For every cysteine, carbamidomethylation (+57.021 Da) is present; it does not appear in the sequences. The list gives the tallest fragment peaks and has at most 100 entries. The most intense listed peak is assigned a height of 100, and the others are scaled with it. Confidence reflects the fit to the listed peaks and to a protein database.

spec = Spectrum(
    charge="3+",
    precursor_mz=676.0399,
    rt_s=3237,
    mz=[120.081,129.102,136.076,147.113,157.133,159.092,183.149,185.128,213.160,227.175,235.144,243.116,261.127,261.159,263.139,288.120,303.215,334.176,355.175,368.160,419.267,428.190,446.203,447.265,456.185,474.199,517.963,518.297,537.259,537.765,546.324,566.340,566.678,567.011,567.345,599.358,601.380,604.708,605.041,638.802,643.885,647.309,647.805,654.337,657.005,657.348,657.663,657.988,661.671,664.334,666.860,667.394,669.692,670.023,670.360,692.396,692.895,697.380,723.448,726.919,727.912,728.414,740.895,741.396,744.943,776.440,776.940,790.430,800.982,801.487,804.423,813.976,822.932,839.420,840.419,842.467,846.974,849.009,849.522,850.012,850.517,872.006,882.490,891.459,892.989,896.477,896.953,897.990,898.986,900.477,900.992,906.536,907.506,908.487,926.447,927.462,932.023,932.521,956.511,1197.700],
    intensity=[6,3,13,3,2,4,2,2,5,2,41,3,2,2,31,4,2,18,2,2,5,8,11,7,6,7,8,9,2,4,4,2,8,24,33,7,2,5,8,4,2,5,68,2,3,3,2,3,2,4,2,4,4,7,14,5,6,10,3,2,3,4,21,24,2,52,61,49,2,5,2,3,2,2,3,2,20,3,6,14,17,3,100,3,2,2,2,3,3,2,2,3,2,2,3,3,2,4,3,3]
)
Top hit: YVAIVSPLLYTVAMSDRK - fairly confident
PTMs: none | Formula: C93H152N22O26S | Calculated mass: 2025.0969 Da | Explained intensity: 41% | Neutral mass: 2025.098 Da
Ion assignments:
- 147.113: y1 +K
- 303.215: y2 +R
- 697.380: y12^2
- 740.895: y13^2 +S
- 790.430: y14^2 +V
- 846.974: y15^2 +I
- 882.490: y16^2 +A
- 932.023: y17^2 +V
- 263.139: b2 +YV
- 334.176: b3 +A
- 447.265: b4 +I
- 546.324: b5 +V
- 129.102: y1-H2O
- 235.144: a2
- 419.267: a4
- 670.360: p-NH3^3
- 136.076: imm. Y
- 741.396: y13^2 iso1
- 932.521: y17^2 iso1

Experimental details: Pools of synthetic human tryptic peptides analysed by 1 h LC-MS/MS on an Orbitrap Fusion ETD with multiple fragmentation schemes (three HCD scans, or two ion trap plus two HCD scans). Experimental condition: run type: standard. Note that fragmentation was by HCD. The peptides are synthetic standards.